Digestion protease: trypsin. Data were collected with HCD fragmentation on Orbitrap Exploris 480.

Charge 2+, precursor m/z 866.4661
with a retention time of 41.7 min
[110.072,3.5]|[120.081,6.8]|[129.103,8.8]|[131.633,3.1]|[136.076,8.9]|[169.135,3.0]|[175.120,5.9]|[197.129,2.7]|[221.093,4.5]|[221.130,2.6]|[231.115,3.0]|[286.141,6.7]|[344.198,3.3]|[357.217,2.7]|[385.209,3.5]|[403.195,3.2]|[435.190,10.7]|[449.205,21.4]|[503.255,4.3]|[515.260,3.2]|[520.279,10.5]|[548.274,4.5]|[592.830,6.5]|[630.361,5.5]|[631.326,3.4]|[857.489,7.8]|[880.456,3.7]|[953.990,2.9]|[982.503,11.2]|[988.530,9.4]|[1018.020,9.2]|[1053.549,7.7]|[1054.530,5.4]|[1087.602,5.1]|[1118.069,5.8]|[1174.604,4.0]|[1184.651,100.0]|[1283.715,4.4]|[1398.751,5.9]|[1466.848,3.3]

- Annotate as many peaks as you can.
  1184.651 [y11], 449.205 [b4], 520.279 [a5], 988.530 [y9], 136.076 [imm Y], 857.489 [y8], 286.141 [internal GID], 592.830 [y11++], 175.120 [y1], 1398.751 [y13], 630.361 [y6], 1087.602 [y10], 221.093 [b2], 548.274 [b5], 1283.715 [y12], 385.209 [internal GIDV], 169.135 [internal VP-CO], 197.129 [internal VP]

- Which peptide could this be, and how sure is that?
  YGIDVPVMNLGLGVER
Confidence: 99%

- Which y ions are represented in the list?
  y1, y6, y8, y9, y10, y11, y12 and y13.

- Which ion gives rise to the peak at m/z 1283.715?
  m/z 1283.715 corresponds to y12, i.e. the last 12 residues (VPVMNLGLGVER), charge 1+.

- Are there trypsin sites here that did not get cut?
  None.

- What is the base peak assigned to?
  m/z 1184.651 is labelled y11, which refers to the last 11 residues (PVMNLGLGVER), charge 1+.